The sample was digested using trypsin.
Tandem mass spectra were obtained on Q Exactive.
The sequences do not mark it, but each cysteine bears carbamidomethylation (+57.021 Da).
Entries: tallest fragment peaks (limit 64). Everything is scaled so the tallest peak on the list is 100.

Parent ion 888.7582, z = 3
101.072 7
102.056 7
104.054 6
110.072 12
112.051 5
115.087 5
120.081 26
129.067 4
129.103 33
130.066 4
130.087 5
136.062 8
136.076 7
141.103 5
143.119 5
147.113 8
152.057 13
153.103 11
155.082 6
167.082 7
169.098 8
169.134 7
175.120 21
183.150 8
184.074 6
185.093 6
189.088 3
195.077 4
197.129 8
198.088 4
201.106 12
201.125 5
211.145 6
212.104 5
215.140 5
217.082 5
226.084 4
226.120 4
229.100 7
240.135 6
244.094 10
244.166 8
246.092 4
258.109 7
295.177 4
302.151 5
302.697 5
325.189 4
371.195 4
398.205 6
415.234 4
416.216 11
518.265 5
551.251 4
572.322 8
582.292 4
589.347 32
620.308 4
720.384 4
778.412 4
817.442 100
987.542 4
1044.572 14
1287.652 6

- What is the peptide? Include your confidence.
  SEKAPS(ph)PVQEIMNEGGIPMPGFIR
Estimated confidence: firm

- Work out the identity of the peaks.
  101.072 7 immonium Q
102.056 7 immonium E
104.054 6 immonium M
110.072 12 none
112.051 5 none
115.087 5 none
120.081 26 immonium F
129.067 4 none
129.103 33 none
130.066 4 none
130.087 5 none
136.062 8 none
136.076 7 none
141.103 5 internal AP-CO
143.119 5 none
147.113 8 none
152.057 13 none
153.103 11 none
155.082 6 internal PG
167.082 7 none
169.098 8 internal AP
169.134 7 internal PV-CO
175.120 21 y1+
183.150 8 internal IP-CO
184.074 6 none
185.093 6 none
189.088 3 a2+
195.077 4 none
197.129 8 internal PV
198.088 4 none
201.106 12 internal PM-CO
201.125 5 none
211.145 6 internal IP
212.104 5 none
215.140 5 none
217.082 5 b2+
226.084 4 internal NE-H2O
226.120 4 none
229.100 7 internal PM
240.135 6 none
244.094 10 internal NE
244.166 8 none
246.092 4 internal MN
258.109 7 internal QE
295.177 4 y5++
302.151 5 internal PGF
302.697 5 none
325.189 4 internal PVQ
371.195 4 internal QEI
398.205 6 b4-H2O+
415.234 4 internal PGFI
416.216 11 b4+
518.265 5 b10-H3PO4++
551.251 4 none
572.322 8 y5-NH3+
582.292 4 b6-H3PO4+
589.347 32 y5+
620.308 4 none
720.384 4 y6+
778.412 4 b8-H3PO4+
817.442 100 y7+
987.542 4 y9+
1044.572 14 y10+
1287.652 6 y12+

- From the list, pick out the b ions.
  b2 and b4.

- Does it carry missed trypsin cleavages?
  The enzyme failed to cut after K3, giving a count of 1.

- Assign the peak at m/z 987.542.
  Identity of m/z 987.542: y9+ - the last 9 residues (GIPMPGFIR), charge 1+.

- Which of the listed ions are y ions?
  y1, y5, y6, y7, y9, y10 and y12.